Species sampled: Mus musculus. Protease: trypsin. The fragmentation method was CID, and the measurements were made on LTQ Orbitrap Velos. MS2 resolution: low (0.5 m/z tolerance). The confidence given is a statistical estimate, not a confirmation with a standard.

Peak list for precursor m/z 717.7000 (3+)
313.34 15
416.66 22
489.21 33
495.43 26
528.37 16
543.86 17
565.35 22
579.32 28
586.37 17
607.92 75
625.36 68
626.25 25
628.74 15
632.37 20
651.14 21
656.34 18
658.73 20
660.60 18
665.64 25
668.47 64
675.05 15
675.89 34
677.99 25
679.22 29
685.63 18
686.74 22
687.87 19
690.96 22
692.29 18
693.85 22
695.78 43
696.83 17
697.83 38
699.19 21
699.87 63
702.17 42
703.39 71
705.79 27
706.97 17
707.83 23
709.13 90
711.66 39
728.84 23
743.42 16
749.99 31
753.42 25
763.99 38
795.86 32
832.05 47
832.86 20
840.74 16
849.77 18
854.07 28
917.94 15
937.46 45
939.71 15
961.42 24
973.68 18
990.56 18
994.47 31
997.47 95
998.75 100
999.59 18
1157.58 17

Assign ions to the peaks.
- y7²⁺, 313.34
- b3, 489.21
- b8²⁺, 495.43
- y6, 528.37
- b9²⁺, 543.86
- b10²⁺, 579.32
- b11²⁺, 607.92
- y7, 625.36
- y7+i, 626.25
- b12²⁺, 656.34
- b13-H2O²⁺, 690.96
- b13²⁺, 699.87
- precursor-H2O³⁺, 711.66
- b14²⁺, 728.84
- y9, 753.42
- b15²⁺, 763.99
- y19²⁺, 832.05
- y21²⁺, 917.94
- y11, 937.46
- a8, 961.42
- y12, 994.47
- b10, 1157.58

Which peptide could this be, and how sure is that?
[TMT6plex]-SGDRGETGPAGPSGAPGPAGAR [secure, 99%]

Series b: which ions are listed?
b3, b8, b9, b10, b11, b12, b13, b14 and b15.

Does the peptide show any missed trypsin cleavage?
Cleavage did not occur after R4; the total is 1.

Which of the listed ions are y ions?
y6, y7, y9, y11, y12, y19 and y21.